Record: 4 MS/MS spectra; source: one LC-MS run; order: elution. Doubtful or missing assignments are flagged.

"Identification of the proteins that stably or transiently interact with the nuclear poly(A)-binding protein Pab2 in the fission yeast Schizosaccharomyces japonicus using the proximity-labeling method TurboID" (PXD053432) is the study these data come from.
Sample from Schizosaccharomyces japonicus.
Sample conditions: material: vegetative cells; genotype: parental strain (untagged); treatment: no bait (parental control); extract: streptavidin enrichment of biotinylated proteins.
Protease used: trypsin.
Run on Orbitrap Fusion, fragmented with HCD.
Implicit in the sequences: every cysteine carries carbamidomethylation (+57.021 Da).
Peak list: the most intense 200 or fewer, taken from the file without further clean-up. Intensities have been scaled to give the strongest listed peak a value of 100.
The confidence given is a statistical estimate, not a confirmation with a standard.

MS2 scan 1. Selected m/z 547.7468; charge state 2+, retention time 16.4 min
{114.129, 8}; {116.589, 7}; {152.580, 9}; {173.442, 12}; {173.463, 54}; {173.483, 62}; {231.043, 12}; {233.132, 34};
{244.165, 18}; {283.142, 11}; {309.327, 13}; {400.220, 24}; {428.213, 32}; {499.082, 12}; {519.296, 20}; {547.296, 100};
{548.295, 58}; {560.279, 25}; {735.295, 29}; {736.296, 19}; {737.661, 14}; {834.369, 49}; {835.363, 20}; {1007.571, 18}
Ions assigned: 244.165 (y2 +PK), 735.295 (y6), 834.369 (y7 +V), 233.132 (a2), 736.296 (y6 iso1)
Ranking:
- M(ox)IVSECDPK	moderate, 75%
Neutral mass: 1093.479 Da

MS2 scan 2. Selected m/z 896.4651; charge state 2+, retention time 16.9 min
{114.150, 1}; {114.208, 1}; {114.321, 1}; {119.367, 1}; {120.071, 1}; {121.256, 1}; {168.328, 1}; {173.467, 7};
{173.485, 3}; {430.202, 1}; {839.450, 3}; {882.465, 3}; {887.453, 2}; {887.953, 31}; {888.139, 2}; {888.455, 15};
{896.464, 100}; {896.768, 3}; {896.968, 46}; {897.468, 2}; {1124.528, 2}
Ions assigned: nothing assigned
Ranking: unidentified
Neutral mass: 1790.916 Da

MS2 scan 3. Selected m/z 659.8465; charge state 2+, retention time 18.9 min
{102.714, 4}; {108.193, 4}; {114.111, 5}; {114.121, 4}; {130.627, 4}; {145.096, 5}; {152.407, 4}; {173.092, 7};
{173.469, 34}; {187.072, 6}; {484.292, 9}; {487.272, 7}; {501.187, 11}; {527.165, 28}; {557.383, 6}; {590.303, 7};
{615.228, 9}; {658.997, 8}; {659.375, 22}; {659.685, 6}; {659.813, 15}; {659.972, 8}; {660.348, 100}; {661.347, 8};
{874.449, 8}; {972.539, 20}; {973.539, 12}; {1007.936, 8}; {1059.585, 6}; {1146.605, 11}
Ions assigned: 972.539 (y10), 1059.585 (y11 +S), 1146.605 (y12 +S), 173.092 (b2 +TA), 145.096 (a2), 973.539 (y10 iso1)
Ranking:
- TASSPTIAATSSPK	high, 90%
Error: +0.6 ppm
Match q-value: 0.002
Neutral mass: 1317.678 Da

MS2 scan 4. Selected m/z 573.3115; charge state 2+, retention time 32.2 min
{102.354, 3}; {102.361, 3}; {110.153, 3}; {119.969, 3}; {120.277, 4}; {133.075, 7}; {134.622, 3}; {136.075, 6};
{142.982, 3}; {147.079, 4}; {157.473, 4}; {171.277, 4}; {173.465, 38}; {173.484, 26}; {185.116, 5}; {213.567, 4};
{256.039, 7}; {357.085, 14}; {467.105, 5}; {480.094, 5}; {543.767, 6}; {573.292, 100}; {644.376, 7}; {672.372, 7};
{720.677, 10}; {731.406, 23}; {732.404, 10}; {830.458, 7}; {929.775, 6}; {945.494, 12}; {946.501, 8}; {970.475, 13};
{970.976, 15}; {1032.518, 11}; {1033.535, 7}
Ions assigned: 644.376 (y6), 731.406 (y7 +S), 830.458 (y8 +V), 945.494 (y9 +D), 1032.518 (y10 +S), 732.404 (y7 iso1), 946.501 (y9 iso1)
Ranking:
- ISDVSAVDIAR	high, 95%
Error: -0.3 ppm
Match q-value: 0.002
Neutral mass: 1144.608 Da